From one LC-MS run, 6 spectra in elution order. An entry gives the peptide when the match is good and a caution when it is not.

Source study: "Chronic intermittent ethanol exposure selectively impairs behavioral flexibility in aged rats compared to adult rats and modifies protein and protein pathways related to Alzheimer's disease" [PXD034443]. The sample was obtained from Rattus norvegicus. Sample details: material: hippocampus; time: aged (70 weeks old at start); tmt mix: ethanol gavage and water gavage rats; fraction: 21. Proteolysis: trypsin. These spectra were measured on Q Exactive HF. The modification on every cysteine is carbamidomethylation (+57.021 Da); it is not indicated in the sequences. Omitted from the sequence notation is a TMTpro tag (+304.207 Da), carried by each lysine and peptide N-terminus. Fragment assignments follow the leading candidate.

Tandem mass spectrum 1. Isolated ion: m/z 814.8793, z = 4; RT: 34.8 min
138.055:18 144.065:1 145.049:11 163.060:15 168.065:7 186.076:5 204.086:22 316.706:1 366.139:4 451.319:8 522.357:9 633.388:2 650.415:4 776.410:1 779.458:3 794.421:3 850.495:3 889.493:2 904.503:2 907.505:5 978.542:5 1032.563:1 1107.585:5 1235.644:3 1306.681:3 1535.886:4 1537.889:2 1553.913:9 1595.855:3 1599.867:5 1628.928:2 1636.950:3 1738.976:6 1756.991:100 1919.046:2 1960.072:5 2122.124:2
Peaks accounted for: 451.319 [y1 +K] | 522.357 [y2 +A] | 650.415 [y3 +Q] | 779.458 [y4 +E] | 850.495 [y5 +A] | 904.503 [b6] | 1032.563 [b7 +Q] | 633.388 [y3-NH3] | 138.055 [ox HexNAc fragment] | 144.065 [ox HexNAc fragment] | 168.065 [ox HexNAc-2H2O] | 186.076 [ox HexNAc-H2O] | 204.086 [ox HexNAc] | 366.139 [ox HexHexNAc] | 1553.913 [Y0] | 1756.991 [Y1] | 1960.072 [Y2] | 2122.124 [Y3]
Rank 1: N[+1702.5813]ATLAEQAK [90%]
Protein's organism: Rattus norvegicus

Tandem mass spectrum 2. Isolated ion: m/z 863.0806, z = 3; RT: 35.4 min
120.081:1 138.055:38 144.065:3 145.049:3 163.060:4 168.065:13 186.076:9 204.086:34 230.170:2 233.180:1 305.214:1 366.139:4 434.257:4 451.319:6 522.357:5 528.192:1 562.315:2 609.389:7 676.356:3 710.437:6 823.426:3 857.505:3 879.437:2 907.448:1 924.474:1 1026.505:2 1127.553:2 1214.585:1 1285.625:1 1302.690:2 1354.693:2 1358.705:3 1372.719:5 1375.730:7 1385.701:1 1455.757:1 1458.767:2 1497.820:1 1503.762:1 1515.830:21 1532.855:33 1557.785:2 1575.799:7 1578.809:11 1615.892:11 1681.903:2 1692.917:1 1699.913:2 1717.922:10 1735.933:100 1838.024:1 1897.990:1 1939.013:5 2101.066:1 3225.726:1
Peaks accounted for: 451.319 [y1 +K] | 522.357 [y2 +A] | 609.389 [y3 +S] | 710.437 [y4 +T] | 857.505 [y5 +F] | 434.257 [b1 +E] | 562.315 [b2 +Q] | 676.356 [b3 +N] | 823.426 [b4 +F] | 924.474 [b5 +T] | 907.448 [b5-NH3] | 138.055 [ox HexNAc fragment] | 144.065 [ox HexNAc fragment] | 168.065 [ox HexNAc-2H2O] | 186.076 [ox HexNAc-H2O] | 204.086 [ox HexNAc] | 366.139 [ox HexHexNAc] | 528.192 [ox Hex2HexNAc] | 1532.855 [Y0] | 1735.933 [Y1] | 1939.013 [Y2] | 2101.066 [Y3] | 120.081 [imm F] | 305.214 [tag ion]
Rank 1: EQN[+1054.3700]FTSAK [90%]
Protein's organism: Rattus norvegicus

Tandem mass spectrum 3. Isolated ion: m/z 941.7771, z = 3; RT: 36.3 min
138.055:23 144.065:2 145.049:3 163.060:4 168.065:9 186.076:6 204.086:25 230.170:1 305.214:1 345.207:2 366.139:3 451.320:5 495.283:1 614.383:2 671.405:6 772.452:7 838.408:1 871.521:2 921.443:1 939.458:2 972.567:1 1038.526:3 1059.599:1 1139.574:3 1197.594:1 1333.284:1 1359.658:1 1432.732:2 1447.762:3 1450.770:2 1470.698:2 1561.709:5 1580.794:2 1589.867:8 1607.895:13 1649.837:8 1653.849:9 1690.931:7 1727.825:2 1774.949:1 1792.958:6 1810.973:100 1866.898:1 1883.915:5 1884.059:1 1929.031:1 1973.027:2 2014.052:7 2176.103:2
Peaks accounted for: none
Rank 1: unidentified

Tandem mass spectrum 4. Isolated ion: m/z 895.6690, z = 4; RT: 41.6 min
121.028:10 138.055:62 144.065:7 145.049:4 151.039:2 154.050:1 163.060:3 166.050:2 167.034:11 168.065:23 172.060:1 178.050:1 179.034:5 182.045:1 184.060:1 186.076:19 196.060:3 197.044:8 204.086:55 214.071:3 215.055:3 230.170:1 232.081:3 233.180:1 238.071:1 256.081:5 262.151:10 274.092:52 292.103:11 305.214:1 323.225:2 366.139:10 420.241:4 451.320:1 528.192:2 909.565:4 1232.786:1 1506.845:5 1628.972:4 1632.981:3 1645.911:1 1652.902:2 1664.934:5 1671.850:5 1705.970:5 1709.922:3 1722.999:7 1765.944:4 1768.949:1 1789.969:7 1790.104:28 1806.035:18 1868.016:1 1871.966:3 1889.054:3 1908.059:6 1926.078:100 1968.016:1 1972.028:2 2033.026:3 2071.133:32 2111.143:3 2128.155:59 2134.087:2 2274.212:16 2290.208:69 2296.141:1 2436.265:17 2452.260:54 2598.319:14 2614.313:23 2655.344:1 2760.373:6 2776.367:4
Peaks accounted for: 262.151 [y2 +SR] | 420.241 [b1 +D] | 909.565 [b3 +GK] | 1232.786 [b6 +PLL] | 138.055 [ox HexNAc fragment] | 144.065 [ox HexNAc fragment] | 168.065 [ox HexNAc-2H2O] | 186.076 [ox HexNAc-H2O] | 204.086 [ox HexNAc] | 274.092 [ox NeuAc-H2O] | 292.103 [ox NeuAc] | 366.139 [ox HexHexNAc] | 528.192 [ox Hex2HexNAc] | 1722.999 [Y0] | 1926.078 [Y1] | 305.214 [tag ion]
Rank 1: DGKPLLNDSR plus an N-glycan near 1857 Da; its composition is open [90%]

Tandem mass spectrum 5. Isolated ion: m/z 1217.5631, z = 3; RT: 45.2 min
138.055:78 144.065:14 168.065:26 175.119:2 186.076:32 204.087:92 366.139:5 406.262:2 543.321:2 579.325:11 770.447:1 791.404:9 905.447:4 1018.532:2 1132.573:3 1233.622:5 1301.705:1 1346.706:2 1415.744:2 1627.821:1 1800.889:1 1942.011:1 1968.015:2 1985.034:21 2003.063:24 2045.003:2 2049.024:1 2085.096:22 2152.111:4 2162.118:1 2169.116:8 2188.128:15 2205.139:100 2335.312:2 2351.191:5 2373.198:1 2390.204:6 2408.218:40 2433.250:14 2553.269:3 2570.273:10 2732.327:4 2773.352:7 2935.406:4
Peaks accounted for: none
Rank 1: not identified

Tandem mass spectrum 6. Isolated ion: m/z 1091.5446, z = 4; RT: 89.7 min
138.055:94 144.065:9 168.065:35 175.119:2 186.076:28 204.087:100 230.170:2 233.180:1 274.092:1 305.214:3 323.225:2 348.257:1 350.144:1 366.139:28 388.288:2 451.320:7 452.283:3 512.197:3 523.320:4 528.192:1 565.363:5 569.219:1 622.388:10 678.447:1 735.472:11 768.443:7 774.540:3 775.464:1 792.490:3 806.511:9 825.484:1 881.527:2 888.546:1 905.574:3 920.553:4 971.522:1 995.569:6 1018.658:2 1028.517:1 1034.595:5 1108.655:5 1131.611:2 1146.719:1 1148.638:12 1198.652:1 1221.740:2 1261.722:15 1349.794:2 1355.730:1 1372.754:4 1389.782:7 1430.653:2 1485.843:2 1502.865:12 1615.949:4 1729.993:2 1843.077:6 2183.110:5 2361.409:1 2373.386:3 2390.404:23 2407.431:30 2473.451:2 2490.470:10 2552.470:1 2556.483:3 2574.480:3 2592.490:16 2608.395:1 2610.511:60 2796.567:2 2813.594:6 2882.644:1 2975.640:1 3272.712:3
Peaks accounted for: 451.320 [y1 +K] | 565.363 [y2 +N] | 678.447 [y3 +I] | 792.490 [y4 +N] | 905.574 [y5 +L] | 1018.658 [y6 +I] | 1146.719 [y7 +Q] | 452.283 [b1 +F] | 523.320 [b2 +A] | 622.388 [b3 +V] | 735.472 [b4 +L] | 806.511 [b5 +A] | 920.553 [b6 +N] | 1034.595 [b7 +N] | 1148.638 [b8 +N] | 1261.722 [b9 +L] | 1389.782 [b10 +Q] | 1502.865 [b11 +I] | 1615.949 [b12 +L] | 1729.993 [b13 +N] | 1843.077 [b14 +I] | 775.464 [y4-NH3] | 888.546 [y5-NH3] | 1131.611 [b8-NH3] | 1372.754 [b10-NH3] | 1485.843 [b11-NH3] | 138.055 [ox HexNAc fragment] | 144.065 [ox HexNAc fragment] | 168.065 [ox HexNAc-2H2O] | 186.076 [ox HexNAc-H2O] | 204.087 [ox HexNAc] | 366.139 [ox HexHexNAc] | 512.197 [ox HexHexNAcFuc] | 528.192 [ox Hex2HexNAc] | 2407.431 [Y0] | 2610.511 [Y1] | 2813.594 [Y2] | 2975.640 [Y3] | 305.214 [tag ion]
Rank 1: FAVLANNNLQILNINK with an N-glycan of about 1956 Da, composition not settled [90%]